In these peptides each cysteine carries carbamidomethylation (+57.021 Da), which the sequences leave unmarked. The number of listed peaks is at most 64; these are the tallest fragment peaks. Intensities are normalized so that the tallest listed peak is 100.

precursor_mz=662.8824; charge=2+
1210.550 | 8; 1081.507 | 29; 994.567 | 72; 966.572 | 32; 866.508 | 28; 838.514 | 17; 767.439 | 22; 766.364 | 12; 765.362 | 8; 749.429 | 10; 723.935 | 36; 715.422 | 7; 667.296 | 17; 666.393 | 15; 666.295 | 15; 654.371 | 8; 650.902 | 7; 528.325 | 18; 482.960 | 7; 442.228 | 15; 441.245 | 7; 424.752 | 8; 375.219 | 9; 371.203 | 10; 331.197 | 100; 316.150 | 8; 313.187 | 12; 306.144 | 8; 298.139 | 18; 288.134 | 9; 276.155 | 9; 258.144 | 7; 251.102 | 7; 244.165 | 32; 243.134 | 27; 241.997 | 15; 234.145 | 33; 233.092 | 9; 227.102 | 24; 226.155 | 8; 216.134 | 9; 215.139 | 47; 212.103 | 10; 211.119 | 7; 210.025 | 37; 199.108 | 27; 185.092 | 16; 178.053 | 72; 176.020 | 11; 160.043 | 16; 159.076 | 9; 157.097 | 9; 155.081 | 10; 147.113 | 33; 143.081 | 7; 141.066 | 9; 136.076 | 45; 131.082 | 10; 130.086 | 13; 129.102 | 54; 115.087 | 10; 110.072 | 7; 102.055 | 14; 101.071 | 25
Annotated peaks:
147.113,y1
234.145,y2
331.197,y3
371.203,b3
666.393,b6
767.439,b7
866.508,b8
994.567,b9
129.102,y1-18
130.086,y1-17
216.134,y2-18
313.187,y3-18
441.245,y4-18
442.228,y4-17
749.429,b7-18
375.219,b7-18^2+
424.752,b8-18^2+
838.514,a8
966.572,a9
654.371,precursor-17^2+
101.071,imm(Q)
Hits:
  [Acetyl]-TARPVVTVQPSK [99%]
Modifications: acetylation on the N-terminus
Formula: C58H101N17O18
Calculated monoisotopic mass: 1323.7510 Da
Explained intensity: 43%
Backbone bonds with an ion: 7 of 11
Precursor neutral mass: 1323.750 Da
Order not fixed by the main ion series: T1-R3, P4-V6

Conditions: This one is from Macrostomum lignano. Sample details: strain: DV1; material: adhesive footprints. Digestion of the proteins employed trypsin. Fragmentation by HCD; spectra measured on Q Exactive.